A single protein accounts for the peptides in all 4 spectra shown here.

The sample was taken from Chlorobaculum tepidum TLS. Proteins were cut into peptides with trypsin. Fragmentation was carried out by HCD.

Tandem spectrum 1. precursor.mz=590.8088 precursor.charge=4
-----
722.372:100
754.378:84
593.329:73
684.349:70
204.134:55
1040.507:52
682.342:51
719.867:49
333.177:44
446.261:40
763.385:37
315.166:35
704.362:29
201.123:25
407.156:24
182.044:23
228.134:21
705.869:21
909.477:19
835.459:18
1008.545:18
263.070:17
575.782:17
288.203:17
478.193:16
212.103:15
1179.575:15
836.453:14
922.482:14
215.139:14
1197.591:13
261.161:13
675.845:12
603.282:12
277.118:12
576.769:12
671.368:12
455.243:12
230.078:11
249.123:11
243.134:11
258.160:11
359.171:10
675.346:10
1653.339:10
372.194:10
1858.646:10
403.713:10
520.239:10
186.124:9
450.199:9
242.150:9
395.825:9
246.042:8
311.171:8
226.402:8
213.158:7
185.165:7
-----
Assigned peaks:
y2 +GK	204.134
y3 +E	333.177
y4 +L	446.261
y5 +F	593.329
y6 +E	722.372
y7 +L	835.459
y8 +S	922.482
b3 +AGL	242.150
b7	671.368
b9 +TH	909.477
b9++	455.243
b10 +V	1008.545
b15++	684.349
b16++ +A	719.867
b17++ +S	763.385
y2-H2O	186.124
y3-H2O	315.166
y6-H2O	704.362
b4-H2O	311.171
b15-H2O++	675.346
b17-H2O++	754.378
internal LS	201.123
internal LE-CO	215.139
internal LE	243.134
internal EF-CO	249.123
internal FL	261.161
internal EF	277.118
b15-H2O++ M+1	675.845
Candidates:
1. AGLSDKVTHVSTGGGASLEFLEGK (99%)

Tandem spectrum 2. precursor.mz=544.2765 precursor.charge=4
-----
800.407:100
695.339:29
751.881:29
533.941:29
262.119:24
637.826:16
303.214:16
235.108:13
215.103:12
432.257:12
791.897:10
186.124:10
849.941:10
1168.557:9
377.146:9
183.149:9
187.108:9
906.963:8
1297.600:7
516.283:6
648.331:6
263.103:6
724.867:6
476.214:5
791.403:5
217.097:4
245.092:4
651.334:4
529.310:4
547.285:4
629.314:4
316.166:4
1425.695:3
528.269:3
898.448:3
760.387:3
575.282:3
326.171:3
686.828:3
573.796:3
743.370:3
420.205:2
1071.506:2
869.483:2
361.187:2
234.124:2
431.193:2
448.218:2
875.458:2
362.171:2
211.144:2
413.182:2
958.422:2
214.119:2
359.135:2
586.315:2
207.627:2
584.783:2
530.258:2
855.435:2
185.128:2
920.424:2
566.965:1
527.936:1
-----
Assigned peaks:
y2 +KR	303.214
y3 +E	432.257
y4 +D	547.285
y5 +T	648.331
y7 +NI	875.458
y8++ +R	516.283
y9++ +D	573.796
y10++ +Q	637.826
y11++ +D	695.339
y12++ +L	751.881
y13++ +P	800.407
y13+++	533.941
y14++ +V	849.941
y14+++	566.965
y15++ +N	906.963
b2 +VD	215.103
b3 +F	362.171
b4 +N	476.214
b5 +V	575.282
y3-H2O++	207.627
y4-NH3	530.258
y10-NH3++	629.314
y11-NH3++	686.828
y12-NH3++	743.370
y13-H2O++	791.403
y13-NH3++	791.897
y15-NH3++	898.448
a2	187.108
a4	448.218
internal PL-CO	183.149
internal NV-CO	186.124
internal PL	211.144
internal NV	214.119
internal FN-CO	234.124
internal DF-CO	235.108
internal FN	262.119
internal DF	263.103
internal PLD	326.171
internal FNV	361.187
internal DFN	377.146
Candidates:
1. VDFNVPLDQDRNITDEKR (99%)

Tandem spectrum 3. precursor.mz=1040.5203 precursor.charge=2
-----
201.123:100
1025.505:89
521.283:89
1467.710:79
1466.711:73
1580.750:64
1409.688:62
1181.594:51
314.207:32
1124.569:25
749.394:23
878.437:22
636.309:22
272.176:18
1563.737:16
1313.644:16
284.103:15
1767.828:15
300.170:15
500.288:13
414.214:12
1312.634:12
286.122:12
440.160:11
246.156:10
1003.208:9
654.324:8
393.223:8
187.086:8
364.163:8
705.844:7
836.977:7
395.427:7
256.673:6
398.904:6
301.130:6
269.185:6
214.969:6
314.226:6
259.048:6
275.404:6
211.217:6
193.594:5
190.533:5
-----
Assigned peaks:
y2 +AR	246.156
y3 +F	393.223
y4 +Q	521.283
y5 +D	636.309
y6 +I	749.394
y7 +E	878.437
y8 +F	1025.505
y9 +V	1124.569
y10 +G	1181.594
y11 +M	1312.634
y12 +P	1409.688
y13 +G	1466.711
y14 +N	1580.750
b2 +TV	201.123
b3 +L	314.207
b4 +W	500.288
y14-NH3	1563.737
b6-NH3	654.324
b12-H2O	1313.644
internal LW-CO	272.176
internal GPM	286.122
internal LW	300.170
internal WN	301.130
internal LWN	414.214
y13 M+1	1467.710
Candidates:
1. TVLWNGPMGVFEIDQFAR (99%)

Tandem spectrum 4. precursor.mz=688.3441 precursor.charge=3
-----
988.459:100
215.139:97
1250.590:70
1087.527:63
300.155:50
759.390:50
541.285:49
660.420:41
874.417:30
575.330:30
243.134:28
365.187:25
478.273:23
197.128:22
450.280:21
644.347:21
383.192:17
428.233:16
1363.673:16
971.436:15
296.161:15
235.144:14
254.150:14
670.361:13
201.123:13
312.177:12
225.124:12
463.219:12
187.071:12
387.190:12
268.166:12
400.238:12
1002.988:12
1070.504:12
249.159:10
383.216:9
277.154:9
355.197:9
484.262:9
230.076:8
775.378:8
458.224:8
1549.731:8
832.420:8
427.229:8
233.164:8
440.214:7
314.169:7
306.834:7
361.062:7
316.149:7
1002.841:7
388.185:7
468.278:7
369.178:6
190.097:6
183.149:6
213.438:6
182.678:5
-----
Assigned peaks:
y2 +HR	312.177
y3 +A	383.216
y4 +T	484.262
y5 +G	541.285
y7 +AF	759.390
y8 +D	874.417
y9 +N	988.459
y10 +V	1087.527
y11 +Y	1250.590
y12 +I	1363.673
y14 +GE	1549.731
y14++	775.378
b2 +EL	243.134
b3 +A	314.169
y9-NH3	971.436
y10-NH3	1070.504
b2-H2O	225.124
b3-H2O	296.161
b4-H2O	383.192
a2	215.139
internal GE	187.071
internal SL	201.123
internal ND	230.076
internal IY-CO	249.159
internal IY	277.154
internal LGE	300.155
internal SLGE	387.190
internal GEIY	463.219
Candidates:
1. ELASLGEIYVNDAFGTAHR (99%)

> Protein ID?
Phosphoglycerate kinase (pgk, Q8KAE1).

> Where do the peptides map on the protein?
VDFNVPLDQDRNITDEKR (20-37), ELASLGEIYVNDAFGTAHR (134-152), TVLWNGPMGVFEIDQFAR (314-331), AGLSDKVTHVSTGGGASLEFLEGK (364-387).

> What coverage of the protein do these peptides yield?
20% of the protein: 79 of 397 residues.